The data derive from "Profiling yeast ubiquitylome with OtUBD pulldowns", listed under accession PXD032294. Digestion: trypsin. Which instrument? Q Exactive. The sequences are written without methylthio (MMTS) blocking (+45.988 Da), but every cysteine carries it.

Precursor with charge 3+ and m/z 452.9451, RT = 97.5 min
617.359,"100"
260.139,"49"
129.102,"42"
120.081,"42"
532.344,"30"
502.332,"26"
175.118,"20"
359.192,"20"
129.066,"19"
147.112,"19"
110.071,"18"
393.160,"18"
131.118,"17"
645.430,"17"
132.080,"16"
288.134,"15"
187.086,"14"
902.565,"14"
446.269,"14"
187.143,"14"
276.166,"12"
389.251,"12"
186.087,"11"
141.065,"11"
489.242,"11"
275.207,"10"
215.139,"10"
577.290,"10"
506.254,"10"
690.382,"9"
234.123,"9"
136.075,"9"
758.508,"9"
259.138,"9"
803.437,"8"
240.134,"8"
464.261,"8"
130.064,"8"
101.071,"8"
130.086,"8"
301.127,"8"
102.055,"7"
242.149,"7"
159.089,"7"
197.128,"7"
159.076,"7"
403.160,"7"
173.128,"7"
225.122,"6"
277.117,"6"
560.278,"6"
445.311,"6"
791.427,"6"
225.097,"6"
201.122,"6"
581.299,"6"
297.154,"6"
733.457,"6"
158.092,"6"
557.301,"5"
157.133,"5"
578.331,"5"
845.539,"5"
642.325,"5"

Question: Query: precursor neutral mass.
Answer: First m/z − 1.00728, then × 3: 1355.813 Da.

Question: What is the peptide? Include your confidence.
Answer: LQGGVGSLISGIKK (prob. 99%)

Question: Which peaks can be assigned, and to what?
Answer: 129.102 -> y1-H2O, 532.344 -> y5, 147.112 -> y1, 645.430 -> y6, 902.565 -> y9, 275.207 -> y2, 758.508 -> y7, 101.071 -> immonium Q, 130.086 -> y1-NH3, 242.149 -> b2, 225.122 -> b2-NH3, 445.311 -> y4, 581.299 -> b7-H2O, 845.539 -> y8

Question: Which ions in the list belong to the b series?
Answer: b2.

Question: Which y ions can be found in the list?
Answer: y1, y2, y4, y5, y6, y7, y8 and y9.

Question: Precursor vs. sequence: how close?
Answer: The theoretical m/z is 452.9452, which gives an error of -0.1 ppm.

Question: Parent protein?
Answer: Protein SLY1 (SLY1, P22213), residues 535 to 548.